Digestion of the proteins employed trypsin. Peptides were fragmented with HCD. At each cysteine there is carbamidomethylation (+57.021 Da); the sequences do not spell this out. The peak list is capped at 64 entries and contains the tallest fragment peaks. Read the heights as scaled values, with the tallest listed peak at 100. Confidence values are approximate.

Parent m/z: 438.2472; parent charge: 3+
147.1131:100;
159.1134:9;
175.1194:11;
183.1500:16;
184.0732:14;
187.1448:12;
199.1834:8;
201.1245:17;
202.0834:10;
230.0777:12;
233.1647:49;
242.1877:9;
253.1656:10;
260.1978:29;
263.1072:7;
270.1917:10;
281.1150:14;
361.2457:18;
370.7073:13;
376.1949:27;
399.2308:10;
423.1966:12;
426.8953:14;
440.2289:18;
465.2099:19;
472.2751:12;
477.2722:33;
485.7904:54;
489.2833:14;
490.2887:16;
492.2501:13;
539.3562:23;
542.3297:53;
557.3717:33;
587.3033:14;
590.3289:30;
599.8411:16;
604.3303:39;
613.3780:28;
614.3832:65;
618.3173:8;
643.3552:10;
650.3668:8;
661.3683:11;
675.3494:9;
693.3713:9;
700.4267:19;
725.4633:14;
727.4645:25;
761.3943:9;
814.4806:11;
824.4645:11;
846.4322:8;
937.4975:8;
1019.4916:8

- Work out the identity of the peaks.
  147.11  y1
260.20  y2
361.25  y3
490.29  y4
604.33  y5
485.79  y8++
542.33  y9++
599.84  y10++
230.08  b2
242.19  y2-H2O
472.28  y4-H2O
587.30  y5-NH3
477.27  y8-NH3++
202.08  a2

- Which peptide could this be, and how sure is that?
  NDIRPLNETLK
Certainty: confident

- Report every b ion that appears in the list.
  b2.

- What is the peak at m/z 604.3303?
  The ion y5 gives the peak at m/z 604.3303; it corresponds to the last 5 residues (NETLK), charge 1+.

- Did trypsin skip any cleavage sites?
  It has none.